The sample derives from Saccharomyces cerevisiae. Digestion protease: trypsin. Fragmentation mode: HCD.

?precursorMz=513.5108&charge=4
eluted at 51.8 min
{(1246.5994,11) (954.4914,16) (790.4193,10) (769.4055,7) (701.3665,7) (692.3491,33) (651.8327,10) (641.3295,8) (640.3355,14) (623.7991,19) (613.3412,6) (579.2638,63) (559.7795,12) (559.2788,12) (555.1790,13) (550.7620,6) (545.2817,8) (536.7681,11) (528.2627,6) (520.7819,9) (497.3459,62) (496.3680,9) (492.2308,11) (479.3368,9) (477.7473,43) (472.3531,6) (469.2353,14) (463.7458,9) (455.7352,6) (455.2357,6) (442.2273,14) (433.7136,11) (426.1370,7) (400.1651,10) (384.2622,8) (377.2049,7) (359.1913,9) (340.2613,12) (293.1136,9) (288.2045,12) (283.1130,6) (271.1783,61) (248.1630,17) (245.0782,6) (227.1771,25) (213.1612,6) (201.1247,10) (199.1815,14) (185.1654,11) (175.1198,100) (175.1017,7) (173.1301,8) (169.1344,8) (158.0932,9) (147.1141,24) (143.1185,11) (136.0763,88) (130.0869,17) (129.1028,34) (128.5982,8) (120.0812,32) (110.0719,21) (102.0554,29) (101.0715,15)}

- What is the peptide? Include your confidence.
  KFHDLQNAYEILSDETK
Confidence: 99%

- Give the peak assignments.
  m/z 147.1141: y1
m/z 248.1630: y2
m/z 377.2049: y3
m/z 492.2308: y4
m/z 579.2638: y5
m/z 692.3491: y6
m/z 528.2627: b4
m/z 769.4055: b6
m/z 442.2273: b7^2
m/z 954.4914: b8
m/z 477.7473: b8^2
m/z 559.2788: b9^2
m/z 1246.5994: b10
m/z 623.7991: b10^2
m/z 129.1028: y1-H2O
m/z 130.0869: y1-NH3
m/z 359.1913: y3-H2O
m/z 433.7136: b7-NH3^2
m/z 469.2353: b8-NH3^2
m/z 550.7620: b9-NH3^2
m/z 173.1301: int. LS-CO
m/z 199.1815: int. IL-CO
m/z 201.1247: int. LS
m/z 227.1771: int. IL
m/z 245.0782: int. DE
m/z 293.1136: int. YE
m/z 400.1651: int. FHD
m/z 101.0715: immonium Q
m/z 102.0554: immonium E
m/z 110.0719: immonium H
m/z 120.0812: immonium F
m/z 136.0763: immonium Y
m/z 559.7795: b9^2 isotope